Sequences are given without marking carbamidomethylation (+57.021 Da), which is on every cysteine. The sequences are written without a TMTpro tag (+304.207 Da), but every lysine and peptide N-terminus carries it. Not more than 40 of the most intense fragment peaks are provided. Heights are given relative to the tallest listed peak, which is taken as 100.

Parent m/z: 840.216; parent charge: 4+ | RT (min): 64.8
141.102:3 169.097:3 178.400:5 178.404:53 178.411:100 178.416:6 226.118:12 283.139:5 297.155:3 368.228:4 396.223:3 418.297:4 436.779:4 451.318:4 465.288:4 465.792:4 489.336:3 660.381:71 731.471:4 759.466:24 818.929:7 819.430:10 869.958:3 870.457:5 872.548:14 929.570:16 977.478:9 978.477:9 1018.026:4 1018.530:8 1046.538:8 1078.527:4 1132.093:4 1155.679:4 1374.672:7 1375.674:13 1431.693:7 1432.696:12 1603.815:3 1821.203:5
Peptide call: LAGGGVLGPAGLGPAQTPPYRPGPPDPPPPPR (confidence 0.60)
Ion assignments:
* 226.118 = internal GPA
* 283.139 = internal GPAG
* 297.155 = internal PAQ
* 396.223 = internal PAGLG
* 418.297 = b1
* 489.336 = b2
* 660.381 = y6
* 731.471 = a6
* 759.466 = b6
* 818.929 = y15(2+)
* 819.430 = y15(2+) 13C
* 872.548 = b7
* 929.570 = b8

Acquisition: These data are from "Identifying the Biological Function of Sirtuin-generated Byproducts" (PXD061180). Taxon: Homo sapiens. Protease used: trypsin. Spectra were acquired by HCD fragmentation; the instrument was Orbitrap Fusion Lumos.